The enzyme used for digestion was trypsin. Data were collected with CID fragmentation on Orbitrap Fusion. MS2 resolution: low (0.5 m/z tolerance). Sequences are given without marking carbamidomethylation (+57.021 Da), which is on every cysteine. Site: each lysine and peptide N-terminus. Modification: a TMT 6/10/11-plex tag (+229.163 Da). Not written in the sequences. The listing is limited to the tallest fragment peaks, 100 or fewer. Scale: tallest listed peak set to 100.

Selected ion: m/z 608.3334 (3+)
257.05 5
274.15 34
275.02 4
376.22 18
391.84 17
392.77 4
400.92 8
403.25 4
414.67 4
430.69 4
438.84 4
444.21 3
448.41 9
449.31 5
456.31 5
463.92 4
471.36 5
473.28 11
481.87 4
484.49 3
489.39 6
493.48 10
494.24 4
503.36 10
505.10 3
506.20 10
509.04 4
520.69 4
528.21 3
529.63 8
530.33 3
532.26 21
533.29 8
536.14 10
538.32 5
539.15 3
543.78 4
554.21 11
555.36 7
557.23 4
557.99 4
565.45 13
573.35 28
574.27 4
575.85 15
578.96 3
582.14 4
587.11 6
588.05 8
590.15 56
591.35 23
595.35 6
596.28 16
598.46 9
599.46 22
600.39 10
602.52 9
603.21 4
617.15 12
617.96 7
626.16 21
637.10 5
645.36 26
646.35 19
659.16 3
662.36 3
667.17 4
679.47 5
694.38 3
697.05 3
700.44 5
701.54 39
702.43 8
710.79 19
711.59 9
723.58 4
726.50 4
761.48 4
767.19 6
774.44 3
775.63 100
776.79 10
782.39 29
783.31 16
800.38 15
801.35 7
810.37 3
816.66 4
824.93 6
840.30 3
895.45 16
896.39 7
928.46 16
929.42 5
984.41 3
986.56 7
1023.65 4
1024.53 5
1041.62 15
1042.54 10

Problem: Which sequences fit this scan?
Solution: DLDQVQLHLEEVR (confident, 99%)

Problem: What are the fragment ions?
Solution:
* 274.15 = y2
* 391.84 = y6++
* 403.25 = y3
* 448.41 = y7++
* 503.36 = y8-H2O++
* 532.26 = y4
* 533.29 = y4 isotope
* 573.35 = b3
* 574.27 = b3 isotope
* 590.15 = b8++
* 602.52 = precursor-H2O+++
* 626.16 = y10++
* 645.36 = y5
* 701.54 = b4
* 702.43 = b4 isotope
* 710.79 = b10++
* 775.63 = b11++
* 782.39 = y6
* 783.31 = y6 isotope
* 800.38 = b5
* 801.35 = b5 isotope
* 824.93 = b12++
* 895.45 = y7
* 896.39 = y7 isotope
* 928.46 = b6
* 929.42 = b6 isotope
* 1041.62 = b7
* 1042.54 = b7 isotope

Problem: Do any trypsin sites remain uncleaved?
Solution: No, none.

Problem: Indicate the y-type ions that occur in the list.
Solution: y2, y3, y4, y5, y6, y7 and y10.

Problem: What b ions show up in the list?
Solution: b3, b4, b5, b6, b7, b8, b10, b11 and b12.

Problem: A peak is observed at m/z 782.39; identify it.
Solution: m/z 782.39 is identified as y6, representing the last 6 residues (HLEEVR), charge 1+.